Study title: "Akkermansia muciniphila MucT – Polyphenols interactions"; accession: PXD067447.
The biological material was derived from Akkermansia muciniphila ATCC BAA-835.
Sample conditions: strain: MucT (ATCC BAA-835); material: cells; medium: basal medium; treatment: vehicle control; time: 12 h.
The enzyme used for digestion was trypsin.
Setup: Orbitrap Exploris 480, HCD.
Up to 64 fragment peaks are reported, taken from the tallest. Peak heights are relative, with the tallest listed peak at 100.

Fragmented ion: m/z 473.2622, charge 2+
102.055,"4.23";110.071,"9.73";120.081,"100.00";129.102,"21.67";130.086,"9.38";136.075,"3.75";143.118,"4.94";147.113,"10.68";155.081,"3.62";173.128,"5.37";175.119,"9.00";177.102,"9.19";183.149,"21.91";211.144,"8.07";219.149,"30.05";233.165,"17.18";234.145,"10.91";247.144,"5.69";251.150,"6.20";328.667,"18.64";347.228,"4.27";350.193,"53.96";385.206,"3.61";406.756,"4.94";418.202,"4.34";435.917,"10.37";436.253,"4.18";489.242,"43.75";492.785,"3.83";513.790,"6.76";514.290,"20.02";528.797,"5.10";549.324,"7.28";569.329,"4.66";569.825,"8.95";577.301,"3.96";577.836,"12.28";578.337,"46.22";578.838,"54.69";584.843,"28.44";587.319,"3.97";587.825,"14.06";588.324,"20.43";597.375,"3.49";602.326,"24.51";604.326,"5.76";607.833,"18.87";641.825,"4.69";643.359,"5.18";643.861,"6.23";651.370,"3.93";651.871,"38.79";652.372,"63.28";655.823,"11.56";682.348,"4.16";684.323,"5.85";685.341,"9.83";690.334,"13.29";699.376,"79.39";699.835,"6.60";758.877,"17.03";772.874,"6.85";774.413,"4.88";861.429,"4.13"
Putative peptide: VFPIANER
Chance of being right: 0.99
Modifications: none; Chemical formula: C43H68N12O12; Calculated monoisotopic mass: 944.5080 Da; Error: +2.0 ppm; Matched intensity: 35%; Bond coverage: 5 of 7; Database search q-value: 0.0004; From protein: site-specific DNA-methyltransferase (cytosine-N(4)-specific) (Amuc_0325, B2UMV9); Precursor neutral mass: 944.510 Da; Order not shown by the fragments: V1-F2, N6-E7
Peak labels: 120.081 = imm. F; 699.376 = y6; 350.193 = y6^2; 489.242 = y4; 219.149 = a2; 602.326 = y5; 175.119 = y1; 247.144 = b2; 418.202 = y3; 102.055 = imm. E; 682.348 = y6-NH3